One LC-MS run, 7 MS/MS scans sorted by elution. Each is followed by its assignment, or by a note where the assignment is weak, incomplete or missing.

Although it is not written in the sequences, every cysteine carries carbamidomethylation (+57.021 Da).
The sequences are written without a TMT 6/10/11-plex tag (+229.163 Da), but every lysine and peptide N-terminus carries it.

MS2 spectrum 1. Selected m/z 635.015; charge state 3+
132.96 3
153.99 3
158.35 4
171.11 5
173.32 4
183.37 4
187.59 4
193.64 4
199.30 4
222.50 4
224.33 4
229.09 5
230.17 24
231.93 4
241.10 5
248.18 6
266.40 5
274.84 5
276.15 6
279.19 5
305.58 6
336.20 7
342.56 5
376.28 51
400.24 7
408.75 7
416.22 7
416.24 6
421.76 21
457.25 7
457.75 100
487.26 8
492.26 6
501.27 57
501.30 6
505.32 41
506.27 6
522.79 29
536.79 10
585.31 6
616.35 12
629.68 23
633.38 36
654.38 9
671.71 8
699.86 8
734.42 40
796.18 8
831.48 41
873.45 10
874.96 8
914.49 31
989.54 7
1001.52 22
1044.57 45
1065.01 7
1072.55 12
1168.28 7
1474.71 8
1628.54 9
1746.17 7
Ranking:
* RVGEQDSAPTQEK (0.99)
PTMs: only the fixed ones | Explained intensity: 68% | Protein match: Sorbin and SH3 domain-containing protein 1 (SORBS1, Q9BX66) | Residues: 335-347 | Stretches of unproven order: V2-E4
Peak assignments: 193.64 (b(1)++), 230.17 (tag ion), 336.20 (b(4)++), 376.28 (y(1)), 400.24 (b(5)++), 416.24 (y(5)++), 457.75 (b(6)++), 492.26 (b(7)-H2O++), 501.27 (b(7)++), 505.32 (y(2)), 536.79 (b(8)++), 585.31 (b(9)++), 616.35 (y(3)-NH3), 633.38 (y(3)), 654.38 (b(4)-NH3), 699.86 (b(11)++), 734.42 (y(4)), 831.48 (y(5)), 914.49 (b(6)), 989.54 (y(7)), 1001.52 (b(7)), 1044.57 (a(8)), 1072.55 (b(8))

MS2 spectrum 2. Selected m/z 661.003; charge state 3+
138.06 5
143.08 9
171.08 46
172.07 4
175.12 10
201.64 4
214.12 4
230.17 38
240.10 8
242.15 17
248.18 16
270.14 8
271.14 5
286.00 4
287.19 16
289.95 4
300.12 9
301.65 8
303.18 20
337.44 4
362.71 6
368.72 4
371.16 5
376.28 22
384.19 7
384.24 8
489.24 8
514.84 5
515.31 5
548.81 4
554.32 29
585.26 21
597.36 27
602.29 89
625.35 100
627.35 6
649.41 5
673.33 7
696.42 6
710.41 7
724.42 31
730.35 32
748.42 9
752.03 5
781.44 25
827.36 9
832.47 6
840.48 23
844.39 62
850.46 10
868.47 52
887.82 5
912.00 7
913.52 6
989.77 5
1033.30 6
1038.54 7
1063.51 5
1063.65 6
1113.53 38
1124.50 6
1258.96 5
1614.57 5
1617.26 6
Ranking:
* GPP[+15.9949]GAVGSP[+15.9949]GVNGAP[+15.9949]GEAGR (0.75)
* none of these (0.25)
Peak assignments: 143.08 (P[+15.9949]G-CO internal), 171.08 (P[+15.9949]G internal), 172.07 (NG internal), 175.12 (y(1)), 214.12 (VN internal), 230.17 (tag ion), 270.14 (P[+15.9949]GV internal), 271.14 (GVN internal), 287.19 (b(1)), 300.12 (P[+15.9949]GE internal), 301.65 (y(6)++), 303.18 (y(3)), 371.16 (AP[+15.9949]GE internal), 384.19 (P[+15.9949]GVN internal), 384.24 (b(2)), 489.24 (y(5)), 554.32 (b(4)), 585.26 (y(6)-NH3), 597.36 (a(5)), 602.29 (y(6)), 625.35 (b(5)), 673.33 (y(7)), 724.42 (b(6)), 730.35 (y(8)), 781.44 (b(7)), 827.36 (y(9)-NH3), 840.48 (a(8)), 844.39 (y(9)), 850.46 (b(8)-H2O), 868.47 (b(8)), 1038.54 (b(10)), 1113.53 (y(12))

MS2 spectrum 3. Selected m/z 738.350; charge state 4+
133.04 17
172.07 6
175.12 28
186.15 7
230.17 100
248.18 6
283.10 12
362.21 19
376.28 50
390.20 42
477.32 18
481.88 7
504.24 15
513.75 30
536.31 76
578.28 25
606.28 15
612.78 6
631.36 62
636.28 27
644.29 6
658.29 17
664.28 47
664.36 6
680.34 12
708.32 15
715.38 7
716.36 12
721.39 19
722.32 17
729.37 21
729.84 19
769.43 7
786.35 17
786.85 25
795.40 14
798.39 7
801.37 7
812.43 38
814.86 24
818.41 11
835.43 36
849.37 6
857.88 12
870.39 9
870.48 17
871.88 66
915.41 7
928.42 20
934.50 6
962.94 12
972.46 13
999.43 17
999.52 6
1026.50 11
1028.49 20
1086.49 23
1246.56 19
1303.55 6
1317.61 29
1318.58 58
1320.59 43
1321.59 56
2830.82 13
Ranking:
* HCRDIDECQQGNLCVNGQCK isolated at M+1 (0.90)
PTMs: only the fixed ones | Explained intensity: 43% | Protein match: Latent-transforming growth factor beta-binding protein 1 (LTBP1, Q14766) | Residues: 1076-1095 | Stretches of unproven order: H1-D4, I5-D6
Peak assignments: 133.04 (C(cam) immonium), 230.17 (tag ion), 376.28 (y(1)), 481.88 (b(9)+++), 513.75 (b(6)++), 536.31 (y(2)), 578.28 (b(7)++), 658.29 (b(8)++), 664.36 (y(3)), 721.39 (y(4)), 722.32 (b(9)++), 786.35 (b(10)++), 786.85 (b(10)++ isotope), 798.39 (b(4)), 814.86 (b(11)++), 818.41 (y(5)-NH3), 835.43 (y(5)), 871.88 (b(12)++), 928.42 (b(13)++), 934.50 (y(6)), 999.43 (b(14)-H2O++), 1026.50 (b(6))

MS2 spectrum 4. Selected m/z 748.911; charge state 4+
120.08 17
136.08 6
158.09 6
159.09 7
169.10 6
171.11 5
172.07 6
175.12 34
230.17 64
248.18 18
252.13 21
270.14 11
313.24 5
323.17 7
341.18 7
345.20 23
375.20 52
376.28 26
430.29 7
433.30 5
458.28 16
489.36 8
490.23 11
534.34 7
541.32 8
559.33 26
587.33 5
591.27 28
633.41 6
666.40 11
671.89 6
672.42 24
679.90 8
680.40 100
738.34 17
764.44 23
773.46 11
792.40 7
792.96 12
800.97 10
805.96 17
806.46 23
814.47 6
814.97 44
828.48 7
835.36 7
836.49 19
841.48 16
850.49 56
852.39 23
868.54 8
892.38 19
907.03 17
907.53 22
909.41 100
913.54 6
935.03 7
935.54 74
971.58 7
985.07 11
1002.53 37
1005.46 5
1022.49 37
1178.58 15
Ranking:
* DITLTNDKPATAIGVIGNFTDAER isolated at M+2 (0.99)
PTMs: only the fixed ones | Explained intensity: 84% | Protein match: Kinesin-1 heavy chain (KIF5B, P33176) | Residues: 395-418 | Stretches of unproven order: N6-D7, P9-A10, A22-E23
Peak assignments: 120.08 (F immonium), 158.09 (y(1)-NH3), 169.10 (PA internal), 171.11 (IG internal), 172.07 (GN internal), 175.12 (y(1)), 230.17 (tag ion), 252.13 (PAT-H2O internal), 270.14 (PAT internal), 341.18 (PATA internal), 345.20 (b(1)), 375.20 (y(3)), 430.29 (a(2)), 458.28 (b(2)), 490.23 (y(4)), 541.32 (b(3)-H2O), 559.33 (b(3)), 587.33 (NDK internal), 591.27 (y(5)), 671.89 (b(8)-NH3++), 672.42 (b(4)), 680.40 (b(8)++), 738.34 (y(6)), 764.44 (b(10)++), 773.46 (b(5)), 805.96 (b(11)-H2O++), 806.46 (b(11)-H2O++ isotope), 814.97 (b(11)++), 835.36 (y(7)-NH3), 841.48 (b(12)-H2O++), 850.49 (b(12)++), 852.39 (y(7)), 892.38 (y(8)-NH3), 907.03 (b(13)++), 907.53 (b(13)++ isotope), 909.41 (y(8)), 935.54 (b(14)++), 985.07 (b(15)++), 1002.53 (b(7)), 1005.46 (y(9)-NH3), 1022.49 (y(9)), 1178.58 (y(11))

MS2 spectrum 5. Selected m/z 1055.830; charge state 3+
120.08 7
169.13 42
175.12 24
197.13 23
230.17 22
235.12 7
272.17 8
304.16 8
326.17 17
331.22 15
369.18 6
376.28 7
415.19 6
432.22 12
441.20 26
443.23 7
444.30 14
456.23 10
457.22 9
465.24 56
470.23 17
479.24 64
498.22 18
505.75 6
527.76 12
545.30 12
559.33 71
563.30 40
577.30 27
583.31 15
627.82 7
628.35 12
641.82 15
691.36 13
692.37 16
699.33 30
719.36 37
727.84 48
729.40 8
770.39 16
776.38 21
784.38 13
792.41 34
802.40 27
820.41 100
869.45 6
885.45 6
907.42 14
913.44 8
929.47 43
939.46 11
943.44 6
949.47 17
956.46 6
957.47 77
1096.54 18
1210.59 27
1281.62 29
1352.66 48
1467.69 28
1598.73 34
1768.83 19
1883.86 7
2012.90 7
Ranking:
* TLDCTHPVEDGIMDAANFEQFLQER (0.99)
PTMs: only the fixed ones | Explained intensity: 82% | Protein match: Large ribosomal subunit protein eL22 (RPL22, P35268) | Residues: 22-46 | Stretches of unproven order: E19-Q20
Peak assignments: 120.08 (F immonium), 169.13 (PV-CO internal), 175.12 (y(1)), 197.13 (PV internal), 230.17 (tag ion), 235.12 (HP internal), 304.16 (y(2)), 326.17 (PVE internal), 331.22 (b(1)), 415.19 (y(3)-NH3), 432.22 (y(3)), 441.20 (PVED internal), 444.30 (b(2)), 470.23 (b(6)-H2O++), 479.24 (b(6)++), 498.22 (PVEDG internal), 527.76 (b(7)++), 545.30 (y(4)), 559.33 (b(3)), 577.30 (b(8)++), 641.82 (b(9)++), 691.36 (a(4)), 692.37 (y(5)), 699.33 (b(10)++), 719.36 (b(4)), 727.84 (b(11)++), 784.38 (b(12)++), 792.41 (a(5)), 802.40 (b(5)-H2O), 820.41 (b(5)), 907.42 (b(14)++), 929.47 (a(6)), 939.46 (b(6)-H2O), 949.47 (y(7)), 957.47 (b(6)), 1096.54 (y(8)), 1210.59 (y(9)), 1281.62 (y(10)), 1352.66 (y(11)), 1467.69 (y(12)), 1598.73 (y(13)), 1768.83 (y(15)), 1883.86 (y(16)), 2012.90 (y(17))

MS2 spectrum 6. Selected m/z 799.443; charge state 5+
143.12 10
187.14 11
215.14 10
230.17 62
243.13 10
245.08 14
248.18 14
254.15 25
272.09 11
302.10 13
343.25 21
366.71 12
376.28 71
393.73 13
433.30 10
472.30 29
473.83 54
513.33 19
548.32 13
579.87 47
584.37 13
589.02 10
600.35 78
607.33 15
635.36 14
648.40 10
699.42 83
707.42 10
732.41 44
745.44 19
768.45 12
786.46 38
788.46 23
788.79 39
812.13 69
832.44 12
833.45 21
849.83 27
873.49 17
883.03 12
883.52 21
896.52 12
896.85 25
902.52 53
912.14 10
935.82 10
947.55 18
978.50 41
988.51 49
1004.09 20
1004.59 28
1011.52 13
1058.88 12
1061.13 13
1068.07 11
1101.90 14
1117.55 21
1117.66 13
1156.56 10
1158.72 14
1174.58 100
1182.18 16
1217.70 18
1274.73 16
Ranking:
* LEQVSSDEGIGTLAENLLEALREHPDVNKK isolated at M+1 (0.98)
PTMs: only the fixed ones | Explained intensity: 73% | Protein match: E3 ubiquitin-protein ligase UBR4 (UBR4, Q5T4S7) | Residues: 4751-4780 | Stretches of unproven order: A20-E23, P25-D26, V27-K29
Peak assignments: 187.14 (TL-CO internal), 215.14 (TL internal), 230.17 (tag ion), 243.13 (LE internal), 245.08 (DE internal), 302.10 (DEG internal), 343.25 (b(1)), 376.28 (y(1)), 472.30 (b(2)), 473.83 (y(4)++), 579.87 (y(6)++), 589.02 (y(11)+++), 600.35 (b(3)), 648.40 (y(7)++), 699.42 (b(4)), 707.42 (y(14)+++), 745.44 (y(15)+++), 768.45 (b(5)-H2O), 786.46 (b(5)), 788.46 (y(16)+++), 788.79 (y(16)+++ isotope), 812.13 (y(17)+++), 849.83 (y(18)+++), 873.49 (b(6)), 883.03 (y(11)++), 883.52 (y(19)+++), 902.52 (y(20)+++), 947.55 (y(12)++), 988.51 (b(7)), 1004.09 (y(13)++), 1004.59 (y(13)++ isotope), 1117.55 (b(8)), 1117.66 (y(15)++), 1156.56 (b(9)-H2O), 1158.72 (y(6)), 1174.58 (b(9)), 1182.18 (y(16)++), 1217.70 (y(17)++)

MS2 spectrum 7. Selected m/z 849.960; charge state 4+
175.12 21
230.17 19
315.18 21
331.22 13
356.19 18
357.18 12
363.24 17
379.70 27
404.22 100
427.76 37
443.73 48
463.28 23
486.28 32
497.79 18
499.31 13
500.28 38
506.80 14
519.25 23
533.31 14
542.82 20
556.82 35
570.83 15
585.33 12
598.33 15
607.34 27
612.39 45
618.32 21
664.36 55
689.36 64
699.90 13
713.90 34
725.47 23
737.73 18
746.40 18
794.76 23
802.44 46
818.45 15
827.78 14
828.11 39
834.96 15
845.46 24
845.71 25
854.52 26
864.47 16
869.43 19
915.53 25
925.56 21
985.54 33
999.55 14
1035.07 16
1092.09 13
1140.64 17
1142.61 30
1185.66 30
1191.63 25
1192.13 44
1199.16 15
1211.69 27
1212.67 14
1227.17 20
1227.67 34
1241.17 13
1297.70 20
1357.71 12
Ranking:
* QRDEQLLTNVLETLRGDGNVLIAVDTAGR isolated at M+1 (0.90)
PTMs: only the fixed ones | Explained intensity: 67% | Protein match: Cleavage and polyadenylation specificity factor subunit 2 (CPSF2, Q9P2I0) | Residues: 214-242 | Stretches of unproven order: Q1-D3, L11-E12, T13-R15, G16-D17, G18-N19, T26-G28
Peak assignments: 175.12 (y(1)), 230.17 (tag ion), 315.18 (b(3)++), 379.70 (b(4)++), 404.22 (y(4)), 443.73 (b(5)++), 500.28 (b(6)++), 519.25 (y(5)), 556.82 (b(7)++), 598.33 (b(8)-H2O++), 607.34 (b(8)++), 618.32 (y(6)), 664.36 (b(9)++), 689.36 (y(7)), 713.90 (b(10)++), 737.73 (b(17)+++), 794.76 (b(19)+++), 802.44 (y(8)), 827.78 (b(20)+++), 828.11 (b(20)+++ isotope), 834.96 (b(12)++), 845.46 (precursor-NH3++++), 845.71 (precursor-NH3++++ isotope), 864.47 (y(17)++), 869.43 (b(5)-NH3), 915.53 (y(9)), 985.54 (y(19)++), 999.55 (b(6)), 1035.07 (y(20)++), 1092.09 (y(21)++), 1142.61 (y(22)++), 1185.66 (y(12)), 1191.63 (b(19)++), 1192.13 (b(19)++ isotope), 1199.16 (y(23)++), 1241.17 (b(20)++), 1297.70 (b(21)++), 1357.71 (y(14))

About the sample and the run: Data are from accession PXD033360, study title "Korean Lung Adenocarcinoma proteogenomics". The sample is from Homo sapiens. Sample details: material: lung tissue; clinical group: never-smoker lung adenocarcinoma without EGFR or ALK alteration; extract: tryptic peptides, high-pH reversed-phase fraction, global proteome; fraction: 23. Protein digestion was performed with trypsin. The measurements used Q Exactive as the mass spectrometer and HCD for fragmentation.